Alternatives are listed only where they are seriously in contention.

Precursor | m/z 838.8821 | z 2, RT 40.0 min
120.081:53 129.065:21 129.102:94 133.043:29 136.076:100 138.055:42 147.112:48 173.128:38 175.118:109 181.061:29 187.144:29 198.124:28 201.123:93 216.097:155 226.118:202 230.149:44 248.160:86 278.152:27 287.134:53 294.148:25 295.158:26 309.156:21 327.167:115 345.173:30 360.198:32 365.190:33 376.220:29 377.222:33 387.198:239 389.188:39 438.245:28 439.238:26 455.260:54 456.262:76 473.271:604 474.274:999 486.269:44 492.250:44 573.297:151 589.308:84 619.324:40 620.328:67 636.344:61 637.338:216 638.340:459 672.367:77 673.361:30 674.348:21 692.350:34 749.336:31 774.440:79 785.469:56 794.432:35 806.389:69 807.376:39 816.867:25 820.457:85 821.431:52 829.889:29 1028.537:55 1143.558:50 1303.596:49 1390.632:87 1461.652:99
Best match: SQASC(cam)DNEIVSVPDR (prob. 99%)
Precursor error: +1.5 ppm
Cleavages seen: 10 of 14
Neutral mass: 1675.750 Da
Residues whose order the peaks leave open: S1-Q2, N7-I9, P13-D14
Peak assignments:
120.081 53 none
129.065 21 none
129.102 94 none
133.043 29 imm. C(cam)
136.076 100 none
138.055 42 none
147.112 48 none
173.128 38 none
175.118 109 y1
181.061 29 none
187.144 29 none
198.124 28 none
201.123 93 none
216.097 155 b2
226.118 202 none
230.149 44 none
248.160 86 none
278.152 27 none
287.134 53 b3
294.148 25 none
295.158 26 none
309.156 21 none
327.167 115 none
345.173 30 none
360.198 32 none
365.190 33 none
376.220 29 none
377.222 33 none
387.198 239 y3
389.188 39 none
438.245 28 none
439.238 26 none
455.260 54 none
456.262 76 none
473.271 604 none
474.274 999 none
486.269 44 y4
492.250 44 none
573.297 151 y5
589.308 84 none
619.324 40 none
620.328 67 none
636.344 61 none
637.338 216 none
638.340 459 none
672.367 77 y6
673.361 30 none
674.348 21 none
692.350 34 none
749.336 31 none
774.440 79 none
785.469 56 none
794.432 35 none
806.389 69 none
807.376 39 none
816.867 25 none
820.457 85 none
821.431 52 none
829.889 29 none
1028.537 55 y9
1143.558 50 y10
1303.596 49 y11
1390.632 87 y12
1461.652 99 y13

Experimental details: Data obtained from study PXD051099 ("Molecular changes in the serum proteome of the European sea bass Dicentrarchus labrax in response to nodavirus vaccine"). The sample under study is from Dicentrarchus labrax. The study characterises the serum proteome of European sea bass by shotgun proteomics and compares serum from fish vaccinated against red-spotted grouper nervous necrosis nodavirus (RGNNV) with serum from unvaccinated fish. The sample: material: blood serum. Proteins were subjected to digestion with trypsin. The measurements were made on Orbitrap Exploris 480.